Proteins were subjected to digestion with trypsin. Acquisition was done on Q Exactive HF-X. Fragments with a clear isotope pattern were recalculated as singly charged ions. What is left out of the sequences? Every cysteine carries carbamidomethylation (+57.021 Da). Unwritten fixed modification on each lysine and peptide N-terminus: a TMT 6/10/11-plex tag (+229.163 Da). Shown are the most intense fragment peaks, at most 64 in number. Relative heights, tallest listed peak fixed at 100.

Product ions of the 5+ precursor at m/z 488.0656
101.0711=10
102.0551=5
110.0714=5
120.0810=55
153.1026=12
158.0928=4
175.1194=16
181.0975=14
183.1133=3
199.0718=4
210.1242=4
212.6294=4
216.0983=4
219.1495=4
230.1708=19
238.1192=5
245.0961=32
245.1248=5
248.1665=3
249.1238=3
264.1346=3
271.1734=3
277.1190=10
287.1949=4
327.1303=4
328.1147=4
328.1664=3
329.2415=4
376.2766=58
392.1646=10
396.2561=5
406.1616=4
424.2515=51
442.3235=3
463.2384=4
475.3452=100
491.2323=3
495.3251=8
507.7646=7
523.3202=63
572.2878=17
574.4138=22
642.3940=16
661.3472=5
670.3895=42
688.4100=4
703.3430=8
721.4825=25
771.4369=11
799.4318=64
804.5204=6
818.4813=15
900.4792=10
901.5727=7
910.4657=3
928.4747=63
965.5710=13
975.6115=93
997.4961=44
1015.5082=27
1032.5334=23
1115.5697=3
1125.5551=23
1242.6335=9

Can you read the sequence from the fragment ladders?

The neutral mass is 2435.292 Da for the 5+ precursor at m/z 488.0656.

y series (read from the C-terminus; start 19.018, water plus a proton):
y1 376.2766: +357.2588 = K(+229.16)
y2 475.3452: +99.0686 = V
y3 574.4138: +99.0686 = V
y4 721.4825: +147.0687 = F
y6 965.5710: +244.0885 = a gap that could be D + E, or M(+15.99) + P
From the last y ion to the whole peptide (MH+): 1470.73 = a gap, not read here

b ladder as read from the N-terminus, with a proton (1.007) as the base:
b1 287.1949: +286.1876 = G with the terminal +229.16
b2 424.2515: +137.0566 = H
b3 523.3202: +99.0687 = V
b4 670.3895: +147.0693 = F
b5 799.4318: +129.0423 = E
b6 928.4747: +129.0429 = E
b7 1015.5082: +87.0335 = S
b9 1242.6335: +227.1253 = a gap that could be A + R, or L/I + N, or Q + V

The complement of y 965.5710 lies 229.10 from b 1242.6335: a gap that could be Q + T

That gives GHVFEES(227.1253 Da)(229.10 Da)(244.0885 Da)FVVK; these steps do not settle the rest.

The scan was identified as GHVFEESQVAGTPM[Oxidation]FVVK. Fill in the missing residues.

227.1253 Da is QV, whose residues add up to 227.127.
229.10 Da is AGT, whose residues add up to 229.106.
244.0885 Da is PM[Oxidation], whose residues add up to 244.088.
Whole peptide: calculated 2435.292 Da, measured 2435.292.

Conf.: 99%
Identified fragments: y1 (376.2766), y2 (475.3452), y3 (574.4138), y4 (721.4825), y6 (965.5710), b1 (287.1949), b2 (424.2515), b2(2+) (212.6294), b3 (523.3202), b4 (670.3895), b5 (799.4318), b6 (928.4747), b7 (1015.5082), b8(2+) (572.2878), b9 (1242.6335), y5-CH4SO (804.5204), y6-CH4SO (901.5727), b6-H2O (910.4657), b7-H2O (997.4961), b8-H2O (1125.5551), a2 (396.2561), a3 (495.3251), a4 (642.3940), a5 (771.4369), a6 (900.4792), internal-SQ (216.0983), internal-PM[Oxidation] (245.0961), internal-FE-CO (249.1238), internal-FE (277.1190), internal-PM[Oxidation]F (392.1646), internal-FEE (406.1616), internal-PM[Oxidation]FV (491.2323), immonium Q (101.0711), immonium E (102.0551), immonium H (110.0714), immonium F (120.0810), tag ion (230.1708)